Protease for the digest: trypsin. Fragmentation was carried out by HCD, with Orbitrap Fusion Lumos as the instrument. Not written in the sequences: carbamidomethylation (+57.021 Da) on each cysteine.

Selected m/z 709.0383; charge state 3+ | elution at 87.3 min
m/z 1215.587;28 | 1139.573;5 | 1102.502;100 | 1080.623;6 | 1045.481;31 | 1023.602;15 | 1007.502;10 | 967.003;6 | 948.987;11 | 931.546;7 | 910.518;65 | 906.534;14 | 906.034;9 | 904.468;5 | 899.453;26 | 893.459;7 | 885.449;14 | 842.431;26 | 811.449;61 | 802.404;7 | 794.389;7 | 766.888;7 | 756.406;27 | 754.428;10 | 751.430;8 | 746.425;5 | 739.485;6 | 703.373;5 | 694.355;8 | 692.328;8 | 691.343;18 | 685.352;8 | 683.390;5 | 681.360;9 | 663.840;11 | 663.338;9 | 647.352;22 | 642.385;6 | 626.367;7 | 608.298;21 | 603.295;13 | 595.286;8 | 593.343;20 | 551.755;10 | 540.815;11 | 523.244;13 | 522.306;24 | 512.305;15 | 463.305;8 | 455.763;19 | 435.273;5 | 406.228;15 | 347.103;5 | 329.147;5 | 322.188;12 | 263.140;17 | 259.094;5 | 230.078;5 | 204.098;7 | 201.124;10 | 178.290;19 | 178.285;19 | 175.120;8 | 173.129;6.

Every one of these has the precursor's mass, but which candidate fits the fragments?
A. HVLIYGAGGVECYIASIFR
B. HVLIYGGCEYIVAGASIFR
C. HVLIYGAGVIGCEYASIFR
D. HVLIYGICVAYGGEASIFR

Best fit: C

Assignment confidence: near certain, 99%
Assignments:
mz,ion
173.13,SI-CO internal
175.12,y1
201.12,SI internal
322.19,y2
347.10,GCE internal
406.23,b8++
435.27,y3
455.76,b9++
463.31,b4
512.31,b10++
522.31,y4
523.24,y8++
540.82,b11++
551.76,y9++
593.34,y5
608.30,y10++
626.37,b5
683.39,b6
685.35,b13++
754.43,b7
756.41,y6
766.89,b14++
802.40,b15++
811.45,b8
885.45,y7
893.46,b17-H2O++
910.52,b9
1023.60,b10
1045.48,y8
1080.62,b11
1102.50,y9
1215.59,y10